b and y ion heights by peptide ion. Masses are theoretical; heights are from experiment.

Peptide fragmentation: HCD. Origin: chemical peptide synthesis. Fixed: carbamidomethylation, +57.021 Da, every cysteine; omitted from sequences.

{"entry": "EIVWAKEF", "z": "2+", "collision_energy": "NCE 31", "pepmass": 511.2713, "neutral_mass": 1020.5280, "data": [[166.086,34,"y1"],[243.134,76,"b2"],[295.129,8,"y2"],[340.674,15,"y5++"],[342.202,12,"b3"],[390.208,23,"y6++"],[423.224,65,"y3"],[494.261,100,"y4"],[528.282,2,"b4"],[599.319,2,"b5"],[680.340,100,"y5"],[779.409,55,"y6"],[856.456,4,"b7"]]}

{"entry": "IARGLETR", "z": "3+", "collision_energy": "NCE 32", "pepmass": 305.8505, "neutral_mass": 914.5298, "data": [[175.119,31,"y1"],[276.167,67,"y2"],[366.212,5,"y6++"],[398.251,17,"b4"],[401.730,100,"y7++"],[405.209,10,"y3"],[518.293,6,"y4"],[575.315,49,"y5"]]}

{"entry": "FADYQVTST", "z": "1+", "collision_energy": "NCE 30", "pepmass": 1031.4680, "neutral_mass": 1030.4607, "data": [[207.098,5,"y2"],[219.113,18,"b2"],[308.145,4,"y3"],[334.140,100,"b3"],[407.214,2,"y4"],[497.203,26,"b4"],[535.272,4,"y5"],[625.262,41,"b5"],[724.330,22,"b6"],[825.378,4,"b7"]]}

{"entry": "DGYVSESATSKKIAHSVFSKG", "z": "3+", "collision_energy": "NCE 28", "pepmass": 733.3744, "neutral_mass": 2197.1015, "data": [[173.056,2,"b2"],[204.134,5,"y2"],[291.166,3,"y3"],[336.119,54,"b3"],[381.201,2,"y7++"],[435.187,8,"b4"],[438.235,4,"y4"],[522.219,1,"b5"],[537.303,3,"y5"],[563.257,3,"b11++"],[624.335,4,"y6"],[644.872,2,"y12++"],[695.396,11,"y13++"],[719.365,2,"b14++"],[730.915,7,"y14++"],[761.394,3,"y7"],[774.431,19,"y15++"],[787.894,2,"b15++"],[832.431,5,"y8"],[838.952,16,"y16++"],[880.944,2,"b17++"],[882.468,100,"y17++"],[932.002,47,"y18++"],[945.515,2,"y9"],[954.479,2,"b18++"],[997.995,2,"b19++"],[1013.534,4,"y19++"],[1073.610,2,"y10"]]}

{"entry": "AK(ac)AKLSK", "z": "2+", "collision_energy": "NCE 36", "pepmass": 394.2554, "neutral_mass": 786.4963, "data": [[147.113,100,"y1"],[234.145,50,"y2"],[242.150,52,"b2"],[313.187,11,"b3"],[347.229,36,"y3"],[358.737,18,"y6++"],[475.324,13,"y4"],[546.361,41,"y5"],[716.466,9,"y6"]]}

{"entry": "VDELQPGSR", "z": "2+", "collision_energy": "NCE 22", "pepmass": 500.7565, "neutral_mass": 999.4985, "data": [[215.103,22,"b2"],[319.172,2,"y3"],[344.145,25,"b3"],[393.709,6,"y7++"],[416.225,100,"y4"],[451.222,3,"y8++"],[457.229,19,"b4"],[544.284,35,"y5"],[585.288,27,"b5"],[657.368,19,"y6"],[786.410,23,"y7"],[901.437,16,"y8"]]}